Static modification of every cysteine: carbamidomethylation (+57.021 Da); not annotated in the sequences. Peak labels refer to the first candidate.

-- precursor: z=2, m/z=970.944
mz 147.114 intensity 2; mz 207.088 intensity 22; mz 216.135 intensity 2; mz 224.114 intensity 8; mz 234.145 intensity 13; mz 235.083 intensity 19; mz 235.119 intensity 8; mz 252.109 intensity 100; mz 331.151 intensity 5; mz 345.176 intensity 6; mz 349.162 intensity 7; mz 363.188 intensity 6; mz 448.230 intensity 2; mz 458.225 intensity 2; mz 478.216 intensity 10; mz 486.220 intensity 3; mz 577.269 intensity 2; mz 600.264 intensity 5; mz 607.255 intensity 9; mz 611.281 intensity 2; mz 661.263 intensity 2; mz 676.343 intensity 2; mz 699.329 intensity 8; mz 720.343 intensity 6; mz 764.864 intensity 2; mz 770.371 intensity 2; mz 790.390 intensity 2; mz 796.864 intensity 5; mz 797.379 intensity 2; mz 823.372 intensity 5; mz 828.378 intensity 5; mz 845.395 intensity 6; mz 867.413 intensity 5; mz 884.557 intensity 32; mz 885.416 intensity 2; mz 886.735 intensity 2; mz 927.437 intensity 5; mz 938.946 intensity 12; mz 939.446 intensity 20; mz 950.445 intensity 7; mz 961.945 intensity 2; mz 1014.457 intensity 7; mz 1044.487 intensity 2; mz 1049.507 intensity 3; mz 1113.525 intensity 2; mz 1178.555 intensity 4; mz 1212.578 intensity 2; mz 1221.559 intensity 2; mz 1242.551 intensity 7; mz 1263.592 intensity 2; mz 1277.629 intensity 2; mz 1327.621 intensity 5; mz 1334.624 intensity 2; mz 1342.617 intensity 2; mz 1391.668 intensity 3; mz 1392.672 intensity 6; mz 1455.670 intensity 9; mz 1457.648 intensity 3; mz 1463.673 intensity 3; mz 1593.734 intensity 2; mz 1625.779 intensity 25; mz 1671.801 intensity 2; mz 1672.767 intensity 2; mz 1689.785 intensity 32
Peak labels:
- y1, 147.114
- y2, 234.145
- y3, 363.188
- y4, 478.216
- y5, 607.255
- y6, 720.343
- y7, 867.413
- y8, 1014.457
- y9, 1113.525
- y10, 1242.551
- y12, 1455.670
- y13++, 796.864
- y14, 1689.785
- y14++, 845.395
- b2, 252.109
- b3, 349.162
- b4, 486.220
- b5, 600.264
- b6, 699.329
- b7, 828.378
- b8, 927.437
- b10, 1221.559
- b10++, 611.281
- b11, 1334.624
- b12, 1463.673
- y2-H2O, 216.135
- y3-H2O, 345.176
- y8-CH4SO, 950.445
- y10-CH4SO, 1178.555
- y11-CH4SO, 1277.629
- y12-CH4SO, 1391.668
- y13-CH4SO++, 764.864
- y14-CH4SO, 1625.779
- y14-NH3, 1672.767
- b2-NH3, 235.083
- b3-H2O, 331.151
- a2, 224.114
- a4, 458.225
- prec-CH4SO++, 938.946
- prec-H2O++, 961.945
- int(PH), 235.119
- int(PHNV), 448.230
- int(PHNVEV), 676.343
- prec-CH4SO++ 13C, 939.446
Best hit: HNPHNVEVM[+15.9949]FLEDESK
P(correct): 0.99
Chemical formula: C83H125N23O29S | Explained intensity: 79% | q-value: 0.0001 | Neutral mass: 1939.873 Da | Order not fixed by the main ion series: H1-N2

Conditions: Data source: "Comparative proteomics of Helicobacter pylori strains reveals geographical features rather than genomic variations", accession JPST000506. Sample details: organism: Helicobacter pylori. Peptides were generated by digestion with trypsin.